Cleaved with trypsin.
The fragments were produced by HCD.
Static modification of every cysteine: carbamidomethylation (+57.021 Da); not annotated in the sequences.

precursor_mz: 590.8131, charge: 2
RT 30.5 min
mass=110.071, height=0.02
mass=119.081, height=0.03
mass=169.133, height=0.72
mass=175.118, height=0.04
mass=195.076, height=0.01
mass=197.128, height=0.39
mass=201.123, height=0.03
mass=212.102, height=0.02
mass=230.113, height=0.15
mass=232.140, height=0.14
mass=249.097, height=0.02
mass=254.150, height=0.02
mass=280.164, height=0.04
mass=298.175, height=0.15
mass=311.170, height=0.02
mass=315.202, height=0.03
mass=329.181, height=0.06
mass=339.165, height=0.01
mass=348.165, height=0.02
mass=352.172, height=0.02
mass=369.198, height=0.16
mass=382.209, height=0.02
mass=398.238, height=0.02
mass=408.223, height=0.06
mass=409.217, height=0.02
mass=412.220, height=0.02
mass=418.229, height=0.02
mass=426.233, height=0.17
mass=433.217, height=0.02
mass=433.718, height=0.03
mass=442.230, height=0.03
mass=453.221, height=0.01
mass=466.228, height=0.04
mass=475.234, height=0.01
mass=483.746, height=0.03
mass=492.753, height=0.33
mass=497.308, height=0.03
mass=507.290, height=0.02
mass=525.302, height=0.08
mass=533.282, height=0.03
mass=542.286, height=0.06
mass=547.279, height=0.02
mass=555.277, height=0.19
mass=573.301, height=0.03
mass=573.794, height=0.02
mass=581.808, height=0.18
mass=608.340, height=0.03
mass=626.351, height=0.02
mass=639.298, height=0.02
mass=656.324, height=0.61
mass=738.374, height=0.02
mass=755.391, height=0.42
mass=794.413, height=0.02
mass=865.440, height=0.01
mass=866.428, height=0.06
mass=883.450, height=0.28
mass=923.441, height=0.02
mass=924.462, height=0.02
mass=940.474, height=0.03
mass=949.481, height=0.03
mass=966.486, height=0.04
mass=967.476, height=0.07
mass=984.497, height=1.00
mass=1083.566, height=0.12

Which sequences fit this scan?
  PVTQVTWHGR (prob. 0.99)

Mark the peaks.
* 110.071 = Imm-H
* 169.133 = a2
* 175.118 = y1
* 197.128 = b2
* 201.123 = VT internal
* 212.102 = TQ-H2O internal
* 230.113 = TQ internal
* 232.140 = y2
* 280.164 = b3-H2O
* 298.175 = b3
* 311.170 = VTQ-H2O internal
* 329.181 = VTQ internal
* 352.172 = y3-NH3
* 369.198 = y3
* 398.238 = a4
* 408.223 = b4-H2O
* 426.233 = b4
* 433.718 = y7-NH3^2
* 442.230 = y7^2
* 483.746 = y8-H2O^2
* 492.753 = y8^2
* 497.308 = a5
* 507.290 = b5-H2O
* 525.302 = b5
* 533.282 = y9-H2O^2
* 542.286 = y9^2
* 555.277 = y4
* 581.808 = parent-H2O^2
* 608.340 = b6-H2O
* 626.351 = b6
* 639.298 = y5-NH3
* 656.324 = y5
* 755.391 = y6
* 794.413 = b7-H2O
* 865.440 = y7-H2O
* 866.428 = y7-NH3
* 883.450 = y7
* 949.481 = b8
* 966.486 = y8-H2O
* 967.476 = y8-NH3
* 984.497 = y8
* 1083.566 = y9

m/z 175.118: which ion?
The peak at m/z 175.118 is y1: the last residue (R), charge 1+.

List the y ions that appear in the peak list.
y1, y2, y3, y4, y5, y6, y7, y8 and y9.

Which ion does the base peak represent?
The ion at m/z 984.497 is y8, corresponding to the last 8 residues (TQVTWHGR), charge 1+.